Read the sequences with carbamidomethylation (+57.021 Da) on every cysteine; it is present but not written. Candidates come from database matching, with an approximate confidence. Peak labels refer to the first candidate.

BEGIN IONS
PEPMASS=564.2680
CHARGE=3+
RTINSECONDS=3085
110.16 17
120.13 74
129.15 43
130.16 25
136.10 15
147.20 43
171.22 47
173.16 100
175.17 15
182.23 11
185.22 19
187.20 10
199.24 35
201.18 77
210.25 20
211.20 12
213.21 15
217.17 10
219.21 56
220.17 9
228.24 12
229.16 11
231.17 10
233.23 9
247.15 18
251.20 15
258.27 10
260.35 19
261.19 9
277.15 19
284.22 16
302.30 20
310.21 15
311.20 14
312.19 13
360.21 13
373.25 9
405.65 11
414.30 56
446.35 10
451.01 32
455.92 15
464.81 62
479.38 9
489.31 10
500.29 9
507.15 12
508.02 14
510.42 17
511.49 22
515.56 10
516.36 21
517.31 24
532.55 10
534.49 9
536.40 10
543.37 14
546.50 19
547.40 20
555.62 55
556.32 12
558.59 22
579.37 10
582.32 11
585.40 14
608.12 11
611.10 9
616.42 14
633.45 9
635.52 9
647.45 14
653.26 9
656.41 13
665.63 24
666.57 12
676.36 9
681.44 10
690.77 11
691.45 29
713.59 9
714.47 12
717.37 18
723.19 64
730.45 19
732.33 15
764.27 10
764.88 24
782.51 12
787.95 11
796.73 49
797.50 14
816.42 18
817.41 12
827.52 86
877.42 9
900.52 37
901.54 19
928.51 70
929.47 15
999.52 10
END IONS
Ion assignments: [(147.20, "y1"), (260.35, "y2"), (373.25, "y3"), (510.42, "y4"), (647.45, "y5"), (543.37, "y8²⁺"), (608.12, "y9²⁺"), (665.63, "y10²⁺"), (723.19, "y11²⁺"), (796.73, "y12²⁺"), (247.15, "b2"), (129.15, "y1-H2O"), (219.21, "a2"), (110.16, "H immonium"), (120.13, "F immonium"), (136.10, "Y immonium")]
Suggested sequence: VFDDEM[Oxidation]YQHHLIK
Confidence: high
Other candidates: none
Theoretical neutral mass: 1689.7821 Da | Explained intensity: 23% | Cleavages seen: 10 of 12 | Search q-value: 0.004 | Protein: YomR (SPN3US_0168, G5DER1) | Location: 186-198

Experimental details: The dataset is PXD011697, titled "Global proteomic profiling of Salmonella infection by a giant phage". Taxonomy: Salmonella phage SPN3US. The sample: material: cells; medium: M9CA medium with glucose. Enzyme: trypsin. The spectra were recorded on Orbitrap Fusion Lumos. Low-resolution MS/MS; allow 0.5 m/z on fragment masses.